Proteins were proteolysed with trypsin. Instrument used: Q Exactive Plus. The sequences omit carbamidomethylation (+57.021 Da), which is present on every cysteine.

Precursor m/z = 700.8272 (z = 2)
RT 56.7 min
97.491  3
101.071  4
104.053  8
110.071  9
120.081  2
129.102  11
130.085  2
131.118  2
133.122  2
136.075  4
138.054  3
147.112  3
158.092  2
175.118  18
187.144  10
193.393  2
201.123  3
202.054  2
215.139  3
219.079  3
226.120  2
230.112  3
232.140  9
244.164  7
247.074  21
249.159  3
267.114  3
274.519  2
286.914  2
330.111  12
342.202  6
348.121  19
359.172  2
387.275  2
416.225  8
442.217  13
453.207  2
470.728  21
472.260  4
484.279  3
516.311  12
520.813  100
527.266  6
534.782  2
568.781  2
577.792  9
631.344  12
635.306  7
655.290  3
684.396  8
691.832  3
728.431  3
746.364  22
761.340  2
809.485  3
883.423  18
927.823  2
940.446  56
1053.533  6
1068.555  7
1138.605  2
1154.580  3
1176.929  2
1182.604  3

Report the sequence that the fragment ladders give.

A precursor at m/z 700.8272 with charge 2+ means a neutral mass of 1399.640 Da.

y series, C-terminal residue first, counted from water plus a proton (19.018):
y1 175.118: +156.100 = R
y3 387.275: +212.157 = a gap, perhaps L/I + V
y4 516.311: +129.036 = E
y5 631.344: +115.033 = D
y6 746.364: +115.020 = D
y7 883.423: +137.059 = H
y8 940.446: +57.023 = G
y9 1053.533: +113.087 = L/I
y10 1154.580: +101.047 = T
Whole peptide (MH+) minus the last y ion: 246.07 = a gap, perhaps D + M

From the N-terminus, the b series, with one proton (1.007) as its origin:
b2 247.074: +246.067 = a gap, perhaps D + M
b3 348.121: +101.047 = T
b? 655.290: +307.169 = a gap, not read here

Putting the steps together: [246.067]TLGHDDE[212.157]R. This is not a full sequence. L = Leu or Ile.

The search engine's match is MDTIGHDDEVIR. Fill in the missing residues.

Gap 246.067 -> MD (246.067)
Gap 212.157 -> VI (212.152)
Its calculated mass is 1399.640 Da, and the precursor gives 1399.640.

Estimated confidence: 99%
What each peak is:
- y1+, 175.118
- y3+, 387.275
- y4+, 516.311
- y5+, 631.344
- y6+, 746.364
- y7+, 883.423
- y7++, 442.217
- y8+, 940.446
- y8++, 470.728
- y9+, 1053.533
- y9++, 527.266
- y10+, 1154.580
- y10++, 577.792
- y11++, 635.306
- b2+, 247.074
- b3+, 348.121
- b6+, 655.290
- y1-NH3+, 158.092
- y10-H2O++, 568.781
- b3-H2O+, 330.111
- a2+, 219.079
- int(TI-CO), 187.144
- int(TI), 215.139
- int(EVI), 342.202
- imm M, 104.053
- imm H, 110.071